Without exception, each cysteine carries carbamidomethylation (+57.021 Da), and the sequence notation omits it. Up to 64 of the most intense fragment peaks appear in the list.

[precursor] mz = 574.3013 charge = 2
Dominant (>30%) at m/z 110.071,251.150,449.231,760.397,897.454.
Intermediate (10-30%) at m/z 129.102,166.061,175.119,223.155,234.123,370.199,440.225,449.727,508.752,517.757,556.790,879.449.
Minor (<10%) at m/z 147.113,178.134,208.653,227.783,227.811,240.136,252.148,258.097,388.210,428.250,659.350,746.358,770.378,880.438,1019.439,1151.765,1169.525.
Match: LHHTQNLER, very high, 99%
Mods: none
Calculated monoisotopic mass: 1146.5894 Da
Precursor mass error: -1.2 ppm
Share of listed intensity explained: 70%
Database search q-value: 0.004
Taxon: Mus musculus
Order not fixed by the main ion series: Q5-E8
Peak labels: y1 (175.119); y5 (659.350); y6 (760.397); y7 (897.454); y7(2+) (449.231); y8(2+) (517.757); b2 (251.150); b3 (388.210); y7-H2O (879.449); y7-NH3 (880.438); y7-H2O(2+) (440.225); y8-H2O(2+) (508.752); b3-H2O (370.199); a2 (223.155); immonium H (110.071)

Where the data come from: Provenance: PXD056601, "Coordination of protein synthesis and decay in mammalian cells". The sample originates from Mus musculus. Protease used: trypsin. Mass spectrometer: Orbitrap Exploris 480. Fragmentation method: HCD.